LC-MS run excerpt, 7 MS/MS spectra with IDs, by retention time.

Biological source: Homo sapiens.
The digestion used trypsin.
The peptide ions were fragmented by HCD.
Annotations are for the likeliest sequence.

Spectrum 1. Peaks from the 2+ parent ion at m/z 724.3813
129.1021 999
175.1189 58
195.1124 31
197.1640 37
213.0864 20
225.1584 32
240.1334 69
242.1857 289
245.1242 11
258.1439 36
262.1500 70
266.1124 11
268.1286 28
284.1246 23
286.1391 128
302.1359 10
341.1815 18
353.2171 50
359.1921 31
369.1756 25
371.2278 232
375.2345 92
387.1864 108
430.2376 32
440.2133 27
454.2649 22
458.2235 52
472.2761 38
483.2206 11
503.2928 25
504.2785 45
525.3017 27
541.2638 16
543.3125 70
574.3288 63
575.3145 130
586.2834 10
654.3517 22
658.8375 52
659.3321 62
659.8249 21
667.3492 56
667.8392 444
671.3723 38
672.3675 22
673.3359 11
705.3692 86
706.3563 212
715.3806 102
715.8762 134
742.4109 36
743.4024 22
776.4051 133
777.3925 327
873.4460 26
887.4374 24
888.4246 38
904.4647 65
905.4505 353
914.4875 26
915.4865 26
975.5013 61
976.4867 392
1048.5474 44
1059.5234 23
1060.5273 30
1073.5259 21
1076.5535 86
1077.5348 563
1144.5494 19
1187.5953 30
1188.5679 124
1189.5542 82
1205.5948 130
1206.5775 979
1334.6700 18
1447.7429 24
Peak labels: y1 175.1189, b2-NH3 225.1584, KE-H2O internal 240.1334, b2 242.1857, y2-NH3 245.1242, KE internal 258.1439, y2 262.1500, ETA-H2O internal 284.1246, ETA internal 302.1359, KET-H2O internal 341.1815, b3-H2O 353.2171, KET internal 359.1921, b3 371.2278, y3 375.2345, b4-H2O 454.2649, b4 472.2761, y4 504.2785, b5-H2O 525.3017, b5 543.3125, y5 575.3145, b6-NH3 654.3517, y12-H2O²⁺ 658.8375, y12-NH3²⁺ 659.3321, y12²⁺ 667.8392, b6 671.3723, y6 706.3563, prec-H2O²⁺ 715.3806, prec-H2O²⁺ 13C 715.8762, b7 742.4109, y7 777.3925, b8 873.4460, y8-H2O 887.4374, y8-NH3 888.4246, y8 905.4505, y9 976.4867, y10-H2O 1059.5234, b10 1073.5259, y10 1077.5348, y11-H2O 1188.5679, y11-NH3 1189.5542, y11 1206.5775, y12 1334.6700
Call: IKETAQAMAQ(deam)LSR (confident)
From protein: Exostosin-2 (EXT2, Q93063)

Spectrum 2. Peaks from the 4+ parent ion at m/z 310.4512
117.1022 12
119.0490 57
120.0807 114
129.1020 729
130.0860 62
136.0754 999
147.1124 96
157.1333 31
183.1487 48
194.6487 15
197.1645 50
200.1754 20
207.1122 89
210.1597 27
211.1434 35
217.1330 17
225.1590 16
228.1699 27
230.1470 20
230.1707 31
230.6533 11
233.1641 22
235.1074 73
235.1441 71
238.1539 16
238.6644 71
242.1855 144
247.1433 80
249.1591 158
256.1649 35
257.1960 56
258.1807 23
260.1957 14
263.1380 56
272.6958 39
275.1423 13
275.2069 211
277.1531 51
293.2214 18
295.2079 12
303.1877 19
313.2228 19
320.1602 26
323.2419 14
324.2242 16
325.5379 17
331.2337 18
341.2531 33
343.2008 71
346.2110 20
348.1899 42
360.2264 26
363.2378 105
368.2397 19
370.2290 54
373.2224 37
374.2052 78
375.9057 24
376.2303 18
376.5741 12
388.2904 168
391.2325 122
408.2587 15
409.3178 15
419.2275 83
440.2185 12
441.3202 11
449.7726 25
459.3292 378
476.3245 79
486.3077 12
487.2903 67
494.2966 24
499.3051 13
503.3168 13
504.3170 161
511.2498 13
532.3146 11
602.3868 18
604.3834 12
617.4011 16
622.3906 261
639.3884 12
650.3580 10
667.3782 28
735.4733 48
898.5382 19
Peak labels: y1-H2O 129.1020, y1-NH3 130.0860, immonium Y 136.0754, y1 147.1124, y3²⁺ 194.6487, KV-CO internal 200.1754, YA-CO internal 207.1122, b2-NH3 225.1590, KV internal 228.1699, y4²⁺ 230.1707, YA internal 235.1074, VY-CO internal 235.1441, b2 242.1855, YI-CO internal 249.1591, y2-H2O 257.1960, y2-NH3 258.1807, VY internal 263.1380, y2 275.2069, YI internal 277.1531, y5-NH3²⁺ 303.1877, ALK internal 313.2228, b3-H2O 323.2419, b3-NH3 324.2242, b3 341.2531, IYA internal 348.1899, y6²⁺ 368.2397, y9³⁺ 375.9057, y3 388.2904, KVY internal 391.2325, YIY internal 440.2185, y4-H2O 441.3202, y7²⁺ 449.7726, y4 459.3292, a4 476.3245, b4-H2O 486.3077, b4-NH3 487.2903, y8²⁺ 499.3051, b4 504.3170, YIYA internal 511.2498, b5 617.4011, y5 622.3906, y6 735.4733, y7 898.5382
Call: IKVYIYALKK (confident)
From protein: Exostosin-2 (EXT2, Q93063)

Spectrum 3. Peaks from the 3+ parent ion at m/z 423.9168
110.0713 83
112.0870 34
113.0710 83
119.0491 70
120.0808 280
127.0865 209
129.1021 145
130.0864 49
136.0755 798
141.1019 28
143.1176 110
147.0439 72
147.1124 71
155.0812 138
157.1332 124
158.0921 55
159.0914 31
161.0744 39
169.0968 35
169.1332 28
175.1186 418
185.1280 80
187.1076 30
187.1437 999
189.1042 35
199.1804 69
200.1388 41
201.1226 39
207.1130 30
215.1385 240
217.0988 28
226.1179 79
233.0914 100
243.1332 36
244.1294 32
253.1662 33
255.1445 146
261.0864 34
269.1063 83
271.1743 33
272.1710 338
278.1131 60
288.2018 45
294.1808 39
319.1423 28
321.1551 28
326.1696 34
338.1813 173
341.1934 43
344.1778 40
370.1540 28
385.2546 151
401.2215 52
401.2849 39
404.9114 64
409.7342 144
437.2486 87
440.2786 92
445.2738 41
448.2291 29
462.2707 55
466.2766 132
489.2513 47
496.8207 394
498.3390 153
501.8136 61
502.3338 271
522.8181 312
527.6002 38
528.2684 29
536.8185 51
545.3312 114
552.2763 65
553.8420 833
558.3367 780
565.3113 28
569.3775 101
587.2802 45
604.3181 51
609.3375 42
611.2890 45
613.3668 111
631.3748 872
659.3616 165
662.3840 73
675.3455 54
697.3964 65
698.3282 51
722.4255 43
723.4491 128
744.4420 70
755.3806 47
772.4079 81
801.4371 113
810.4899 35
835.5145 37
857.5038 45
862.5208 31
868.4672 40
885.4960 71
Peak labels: immonium R-NH3 112.0870, immonium Y 136.0755, y1-NH3 158.0921, y1 175.1186, GPA internal 226.1179, y2-NH3 255.1445, b2-NH3 261.0864, y2 272.1710, b2 278.1131, y3 385.2546, y8²⁺ 440.2786, y9²⁺ 496.8207, y4 498.3390, y10-NH3²⁺ 545.3312, y10²⁺ 553.8420, y5 569.3775, b5 604.3181, y7 723.4491, b7-NH3 755.3806, b7 772.4079, y8-NH3 862.5208, b8-NH3 868.4672, b8 885.4960
Call: YNIRGPALIPR (confident)
From protein: Exostosin-2 (EXT2, Q93063)

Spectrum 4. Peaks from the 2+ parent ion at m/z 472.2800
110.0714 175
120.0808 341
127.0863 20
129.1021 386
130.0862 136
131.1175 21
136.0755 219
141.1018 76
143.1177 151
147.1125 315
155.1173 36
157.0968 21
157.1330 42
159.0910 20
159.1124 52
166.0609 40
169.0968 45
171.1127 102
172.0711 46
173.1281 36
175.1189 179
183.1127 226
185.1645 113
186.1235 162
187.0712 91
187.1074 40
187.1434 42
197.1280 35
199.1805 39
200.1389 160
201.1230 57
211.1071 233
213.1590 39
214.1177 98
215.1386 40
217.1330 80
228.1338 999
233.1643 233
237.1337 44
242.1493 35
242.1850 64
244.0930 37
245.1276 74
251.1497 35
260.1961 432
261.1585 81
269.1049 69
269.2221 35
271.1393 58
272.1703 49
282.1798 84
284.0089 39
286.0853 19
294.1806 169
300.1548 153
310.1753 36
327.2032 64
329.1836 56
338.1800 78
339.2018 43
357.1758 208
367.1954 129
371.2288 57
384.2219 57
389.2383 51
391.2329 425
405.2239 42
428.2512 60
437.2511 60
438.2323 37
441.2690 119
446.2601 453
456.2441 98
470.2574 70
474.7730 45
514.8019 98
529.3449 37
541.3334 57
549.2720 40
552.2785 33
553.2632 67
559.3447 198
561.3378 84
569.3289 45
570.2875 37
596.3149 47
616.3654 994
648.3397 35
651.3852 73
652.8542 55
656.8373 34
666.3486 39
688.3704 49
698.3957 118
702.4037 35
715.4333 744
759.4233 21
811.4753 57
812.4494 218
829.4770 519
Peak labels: y1-H2O 129.1021, y1-NH3 130.0862, GI-CO internal 143.1177, y1 147.1125, VG internal 157.0968, GI internal 171.1127, NV-CO internal 186.1235, GE internal 187.0712, a2 200.1389, b2-NH3 211.1071, NV internal 214.1177, b2 228.1338, y2-H2O 242.1850, y2 260.1961, NVG internal 271.1393, IGE internal 300.1548, b3-NH3 310.1753, b3 327.2032, GIGE internal 357.1758, b4-NH3 367.1954, y3-H2O 371.2288, b4 384.2219, y3 389.2383, y4-H2O 428.2512, y4 446.2601, y5-H2O 541.3334, y5 559.3447, y6 616.3654, b7-NH3 666.3486, y7 715.4333, y8-NH3 812.4494, y8 829.4770
Call: INVGIGEIK via the M+1 peak (probable)
From protein: Protein wntless homolog (WLS, Q5T9L3)

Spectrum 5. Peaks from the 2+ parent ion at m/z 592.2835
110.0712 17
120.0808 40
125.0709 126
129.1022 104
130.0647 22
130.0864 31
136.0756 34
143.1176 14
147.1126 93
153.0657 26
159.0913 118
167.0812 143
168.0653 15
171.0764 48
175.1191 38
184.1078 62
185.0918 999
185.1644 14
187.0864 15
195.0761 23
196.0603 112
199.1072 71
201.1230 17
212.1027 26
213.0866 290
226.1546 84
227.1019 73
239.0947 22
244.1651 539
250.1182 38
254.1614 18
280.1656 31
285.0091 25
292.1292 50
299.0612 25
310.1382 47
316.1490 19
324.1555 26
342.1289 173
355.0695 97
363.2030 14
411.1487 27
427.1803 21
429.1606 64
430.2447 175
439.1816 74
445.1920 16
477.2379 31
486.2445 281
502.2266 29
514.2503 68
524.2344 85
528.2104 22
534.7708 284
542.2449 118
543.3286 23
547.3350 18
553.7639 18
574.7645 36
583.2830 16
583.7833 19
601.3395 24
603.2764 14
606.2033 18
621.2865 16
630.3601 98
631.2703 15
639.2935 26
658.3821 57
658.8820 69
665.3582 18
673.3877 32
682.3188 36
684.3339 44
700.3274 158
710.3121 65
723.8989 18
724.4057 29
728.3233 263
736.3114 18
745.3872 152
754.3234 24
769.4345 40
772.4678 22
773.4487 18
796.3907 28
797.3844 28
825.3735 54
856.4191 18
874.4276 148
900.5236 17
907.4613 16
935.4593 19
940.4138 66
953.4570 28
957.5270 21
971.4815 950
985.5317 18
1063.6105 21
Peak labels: y1-H2O 129.1022, y1-NH3 130.0864, y1 147.1126, immonium W 159.0913, a2 185.0918, b2-H2O 195.0761, b2-NH3 196.0603, PE-CO internal 199.1072, SL internal 201.1230, b2 213.0866, y2-H2O 226.1546, PE internal 227.1019, y2 244.1651, b3-H2O 292.1292, b3 310.1382, DSL internal 316.1490, PPE internal 324.1555, PED internal 342.1289, PEDS internal 429.1606, y3 430.2447, b4 439.1816, EDSL internal 445.1920, y8-H2O²⁺ 477.2379, y8²⁺ 486.2445, DSLW internal 502.2266, y9²⁺ 534.7708, PEDSL internal 542.2449, y4 543.3286, prec-H2O²⁺ 583.2830, prec-H2O²⁺ 13C 583.7833, y5 630.3601, PPEDSL internal 639.2935, PEDSLW internal 728.3233, b7-H2O 736.3114, y6 745.3872, b7 754.3234, y7-H2O 856.4191, y7 874.4276, y8 971.4815
Call: N(deam)PPEDSLWPK (confident)
From protein: Exostosin-2 (EXT2, Q93063)

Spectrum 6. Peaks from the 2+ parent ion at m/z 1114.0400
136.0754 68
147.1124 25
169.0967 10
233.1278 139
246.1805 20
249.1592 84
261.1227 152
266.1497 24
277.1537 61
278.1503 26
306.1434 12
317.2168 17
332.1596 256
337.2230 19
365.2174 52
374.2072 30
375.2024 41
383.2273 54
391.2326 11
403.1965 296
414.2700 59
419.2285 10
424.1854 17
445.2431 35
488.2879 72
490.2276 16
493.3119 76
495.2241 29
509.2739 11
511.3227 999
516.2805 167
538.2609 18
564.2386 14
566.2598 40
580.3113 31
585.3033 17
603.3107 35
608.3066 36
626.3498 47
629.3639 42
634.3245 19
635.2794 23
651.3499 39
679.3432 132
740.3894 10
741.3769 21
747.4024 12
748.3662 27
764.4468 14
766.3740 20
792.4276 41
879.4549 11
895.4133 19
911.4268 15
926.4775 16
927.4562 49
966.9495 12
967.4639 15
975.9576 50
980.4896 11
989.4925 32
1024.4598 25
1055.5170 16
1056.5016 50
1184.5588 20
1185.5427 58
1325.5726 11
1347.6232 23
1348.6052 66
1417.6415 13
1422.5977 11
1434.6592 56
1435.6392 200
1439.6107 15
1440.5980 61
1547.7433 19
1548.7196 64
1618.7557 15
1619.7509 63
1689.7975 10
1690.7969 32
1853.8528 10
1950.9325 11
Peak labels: immonium Y 136.0754, y1 147.1124, PA internal 169.0967, YP-CO internal 233.1278, y2 246.1805, a2 249.1592, YP internal 261.1227, PPA internal 266.1497, b2 277.1537, YAA internal 306.1434, y3 317.2168, PYA internal 332.1596, PPAV internal 365.2174, b3 374.2072, PYAA internal 403.1965, y4 414.2700, YAAI internal 419.2285, YPY internal 424.1854, YPYA internal 495.2241, y5 511.3227, PYAAI internal 516.2805, a5 580.3113, PYAAIS internal 603.3107, b5 608.3066, y6 626.3498, a6 651.3499, b6 679.3432, y7 741.3769, b7 792.4276, b8 879.4549, y8 927.4562, y17-H2O²⁺ 966.9495, y17²⁺ 975.9576, y9 1056.5016, y10 1185.5427, y11 1348.6052, y12 1435.6392, y13 1548.7196, y14 1619.7509, y15 1690.7969, y16 1853.8528
Call: IYPYAAISYEEWN(deam)DPPAVK (probable)
From protein: Exostosin-2 (EXT2, Q93063)

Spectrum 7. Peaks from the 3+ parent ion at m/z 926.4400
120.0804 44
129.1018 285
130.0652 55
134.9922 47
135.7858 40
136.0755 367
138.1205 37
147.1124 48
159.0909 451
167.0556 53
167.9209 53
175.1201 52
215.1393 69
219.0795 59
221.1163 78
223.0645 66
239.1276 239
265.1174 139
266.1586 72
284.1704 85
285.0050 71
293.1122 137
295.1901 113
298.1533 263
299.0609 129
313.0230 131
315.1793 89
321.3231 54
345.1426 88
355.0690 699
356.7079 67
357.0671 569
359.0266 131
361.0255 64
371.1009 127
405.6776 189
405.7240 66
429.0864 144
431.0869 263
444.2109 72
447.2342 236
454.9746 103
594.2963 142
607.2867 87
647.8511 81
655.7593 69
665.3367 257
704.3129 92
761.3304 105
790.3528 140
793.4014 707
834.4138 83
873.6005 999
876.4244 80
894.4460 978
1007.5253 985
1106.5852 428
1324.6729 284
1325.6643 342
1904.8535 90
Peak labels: immonium F 120.0804, y1-H2O 129.1018, immonium Y 136.0755, y1 147.1124, immonium W 159.0909, LT internal 215.1393, SM internal 219.0795, YE-CO internal 265.1174, y2-H2O 266.1586, y2 284.1704, YE internal 293.1122, b2-NH3 298.1533, b2 315.1793, y3 447.2342, y4 594.2963, b4 607.2867, y5 665.3367, b12-H2O²⁺ 761.3304, y7 793.4014, y8-H2O 876.4244, y8 894.4460, y9 1007.5253, y10 1106.5852, y12 1324.6729
Call: WKYESEWTNEVSMVLTGAAFYHK via the M+1 peak (probable)
From protein: Exostosin-2 (EXT2, Q93063)